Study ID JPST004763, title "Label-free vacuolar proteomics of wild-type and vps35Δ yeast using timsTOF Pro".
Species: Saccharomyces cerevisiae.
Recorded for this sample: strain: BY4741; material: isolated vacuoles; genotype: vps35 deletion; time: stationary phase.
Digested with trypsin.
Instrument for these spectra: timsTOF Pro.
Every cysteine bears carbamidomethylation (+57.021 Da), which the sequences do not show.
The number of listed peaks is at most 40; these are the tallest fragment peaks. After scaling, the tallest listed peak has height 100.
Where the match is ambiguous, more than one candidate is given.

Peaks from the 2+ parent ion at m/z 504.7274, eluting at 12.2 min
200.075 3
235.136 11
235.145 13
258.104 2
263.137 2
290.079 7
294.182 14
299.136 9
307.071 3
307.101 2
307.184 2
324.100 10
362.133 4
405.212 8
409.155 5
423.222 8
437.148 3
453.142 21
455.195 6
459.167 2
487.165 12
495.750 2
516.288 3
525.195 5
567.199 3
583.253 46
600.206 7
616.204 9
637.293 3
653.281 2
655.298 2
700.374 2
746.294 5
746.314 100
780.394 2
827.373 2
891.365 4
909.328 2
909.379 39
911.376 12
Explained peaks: 294.182 is y2, 423.222 is y3, 583.253 is y4, 746.314 is y5, 909.379 is y6, 455.195 is y6++, 263.137 is b2, 405.212 is y3-H2O, 891.365 is y6-H2O, 235.145 is a2, 290.079 is internal-CE, 324.100 is internal-YC, 437.148 is internal-CEF, 453.142 is internal-YCE, 487.165 is internal-YYC, 616.204 is internal-YYCE
Peptide: VYYCEFK
ID confidence: very high
Molecular formula: C48H65N9O13S
Intensity explained: 76%
Source protein: Protein EAR1 (EAR1, Q03212)
Residues: 237-243
Organism: Saccharomyces cerevisiae
Measured neutral mass: 1007.440 Da